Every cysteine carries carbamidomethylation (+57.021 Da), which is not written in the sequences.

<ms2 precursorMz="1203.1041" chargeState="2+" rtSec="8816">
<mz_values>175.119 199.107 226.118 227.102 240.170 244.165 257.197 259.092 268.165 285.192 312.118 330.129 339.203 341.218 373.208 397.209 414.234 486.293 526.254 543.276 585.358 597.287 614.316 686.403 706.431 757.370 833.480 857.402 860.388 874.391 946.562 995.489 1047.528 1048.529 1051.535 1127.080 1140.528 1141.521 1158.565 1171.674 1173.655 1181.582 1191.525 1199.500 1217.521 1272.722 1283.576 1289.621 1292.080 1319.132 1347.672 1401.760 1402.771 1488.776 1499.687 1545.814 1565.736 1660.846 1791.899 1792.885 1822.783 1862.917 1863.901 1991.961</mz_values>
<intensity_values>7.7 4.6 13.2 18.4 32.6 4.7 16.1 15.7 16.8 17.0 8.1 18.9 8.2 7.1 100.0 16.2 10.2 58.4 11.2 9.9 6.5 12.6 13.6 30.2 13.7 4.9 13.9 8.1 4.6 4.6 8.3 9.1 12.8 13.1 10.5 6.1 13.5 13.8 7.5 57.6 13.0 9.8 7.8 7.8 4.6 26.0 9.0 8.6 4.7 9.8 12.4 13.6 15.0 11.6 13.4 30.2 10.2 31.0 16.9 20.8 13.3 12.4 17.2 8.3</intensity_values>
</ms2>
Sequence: [+43.0058]-KIEEAMDGSETPQLFTVLPEK (very strong)
Molecular formula: C105H169N25O37S | Calculated monoisotopic mass: 2404.1832 Da | Backbone bonds with an ion: 15 of 20 | From protein: Splicing factor 3B subunit 2 (SF3B2, Q13435) | Location: 770-790 | Measured neutral mass: 2404.194 Da | Order taken from the database: K1-I2, G8-S9, P12-Q13, P19-K21
Peak assignments: {"y3": 373.208, "y4": 486.293, "y5": 585.358, "y6": 686.403, "y7": 833.480, "y8": 946.562, "y10": 1171.674, "y11": 1272.722, "y12": 1401.760, "y14": 1545.814, "y15": 1660.846, "y16": 1791.899, "y17": 1862.917, "y18": 1991.961, "b2": 285.192, "b3": 414.234, "b4": 543.276, "b5": 614.316, "b7": 860.388, "b2-NH3": 268.165, "b3-NH3": 397.209, "b4-NH3": 526.254, "b5-NH3": 597.287, "a2": 257.197, "internal TP": 199.107, "internal PQ": 226.118, "internal PE": 227.102, "internal EE": 259.092, "internal EEA-H2O": 312.118, "internal EEA": 330.129, "internal PQL": 339.203, "y12 M+1": 1402.771}

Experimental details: Species of origin: Homo sapiens. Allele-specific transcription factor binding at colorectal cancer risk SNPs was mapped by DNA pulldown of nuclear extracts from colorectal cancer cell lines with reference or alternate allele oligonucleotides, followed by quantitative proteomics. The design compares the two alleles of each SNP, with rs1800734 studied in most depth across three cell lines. Sample conditions: strain: LoVo. The sample was digested using trypsin. MS/MS fragmentation: HCD.